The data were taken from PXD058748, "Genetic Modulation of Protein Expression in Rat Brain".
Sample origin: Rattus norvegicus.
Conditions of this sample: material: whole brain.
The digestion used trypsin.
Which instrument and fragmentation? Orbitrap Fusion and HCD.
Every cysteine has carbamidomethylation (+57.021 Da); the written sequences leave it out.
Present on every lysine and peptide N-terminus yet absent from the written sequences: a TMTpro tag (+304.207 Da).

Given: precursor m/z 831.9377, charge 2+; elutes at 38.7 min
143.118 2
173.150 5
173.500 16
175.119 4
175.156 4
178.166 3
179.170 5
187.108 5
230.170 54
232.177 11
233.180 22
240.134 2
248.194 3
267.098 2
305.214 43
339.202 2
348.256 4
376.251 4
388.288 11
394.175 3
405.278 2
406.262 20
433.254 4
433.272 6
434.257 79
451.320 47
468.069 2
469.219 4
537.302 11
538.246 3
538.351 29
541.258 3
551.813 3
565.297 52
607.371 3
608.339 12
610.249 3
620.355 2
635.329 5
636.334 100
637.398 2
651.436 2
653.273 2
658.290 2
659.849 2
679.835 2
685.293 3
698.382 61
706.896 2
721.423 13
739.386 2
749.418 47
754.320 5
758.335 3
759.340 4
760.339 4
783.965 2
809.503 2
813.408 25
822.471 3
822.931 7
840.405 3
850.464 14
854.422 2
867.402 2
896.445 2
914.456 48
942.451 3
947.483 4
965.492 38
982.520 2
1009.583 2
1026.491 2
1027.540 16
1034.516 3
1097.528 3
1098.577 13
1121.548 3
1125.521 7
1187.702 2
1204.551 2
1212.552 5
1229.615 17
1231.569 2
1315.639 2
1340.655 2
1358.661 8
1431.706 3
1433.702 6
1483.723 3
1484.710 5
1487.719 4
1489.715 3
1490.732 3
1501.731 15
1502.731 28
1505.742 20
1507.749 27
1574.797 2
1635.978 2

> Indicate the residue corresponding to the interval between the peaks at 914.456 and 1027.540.
Peak-to-peak difference 113.084; matches leucine or isoleucine (L/I), residue mass 113.084.

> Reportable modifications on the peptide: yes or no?
Nope.

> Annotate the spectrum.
{"intact tag": 305.214, "a1": 406.262, "b1": 434.257, "y1": 451.320, "a2": 537.302, "y2": 538.351, "b2": 565.297, "a3": 608.339, "b3": 636.334, "y3": 698.382, "a4": 721.423, "b4": 749.418, "y4": 813.408, "a5": 822.471, "parent-H2O++": 822.931, "b5": 850.464, "y5-H2O": 896.445, "y5": 914.456, "b6-H2O": 947.483, "b6": 965.492, "y6": 1027.540, "a7": 1097.528, "y7": 1098.577, "b7": 1125.521, "b8": 1212.552, "y8": 1229.615}

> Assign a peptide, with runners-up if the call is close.
EMAITDCSK - near certain, 99%

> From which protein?
Tetratricopeptide repeat domain 1 (Ttc1, A0ABK0LFF9), residues 172 to 180.

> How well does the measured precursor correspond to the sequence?
The error is -0.3 ppm, given a calculated m/z of 831.9380.

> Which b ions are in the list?
b1, b2, b3, b4, b5, b6, b7 and b8.